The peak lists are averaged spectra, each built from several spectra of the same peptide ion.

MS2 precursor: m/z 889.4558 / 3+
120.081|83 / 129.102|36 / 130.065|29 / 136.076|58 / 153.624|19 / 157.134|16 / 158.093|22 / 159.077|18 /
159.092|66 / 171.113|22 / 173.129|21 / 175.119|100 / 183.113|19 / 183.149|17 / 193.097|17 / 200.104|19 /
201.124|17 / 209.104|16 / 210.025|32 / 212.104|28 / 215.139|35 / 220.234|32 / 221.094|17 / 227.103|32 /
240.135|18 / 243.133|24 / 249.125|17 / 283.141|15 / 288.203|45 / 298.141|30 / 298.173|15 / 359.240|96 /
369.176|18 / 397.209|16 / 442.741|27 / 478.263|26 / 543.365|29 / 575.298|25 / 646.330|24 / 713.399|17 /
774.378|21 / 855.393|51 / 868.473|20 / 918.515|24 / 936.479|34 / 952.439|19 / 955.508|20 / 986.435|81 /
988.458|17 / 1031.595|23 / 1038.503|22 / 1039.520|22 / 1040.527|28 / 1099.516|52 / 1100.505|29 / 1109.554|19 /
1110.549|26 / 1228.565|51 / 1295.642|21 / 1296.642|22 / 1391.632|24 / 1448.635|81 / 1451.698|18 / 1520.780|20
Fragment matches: 175.12 y1+; 288.20 y2+; 359.24 y3+; 543.37 y5+; 243.13 b2+; 442.74 b8++; 955.51 b9+; 478.26 b9++; 158.09 y1-NH3+; 215.14 a2+; 200.10 internal AAG; 136.08 immonium Y
Ranked matches:
* EIKIDDVAAAAGTVGYELM[Oxidation]C[Carbamidomethyl]ALALR	strong
Modified residues: oxidation on M19 and carbamidomethylation on C20
Elemental formula: C115H192N30O38S2
Share of listed intensity explained: 26%
Organism: Escherichia coli
Order not fixed by the main ion series: E1-I2, K3-A8, A10-C20, A21-L22

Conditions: The sample was sourced from Escherichia coli. Peptide fragmentation: HCD.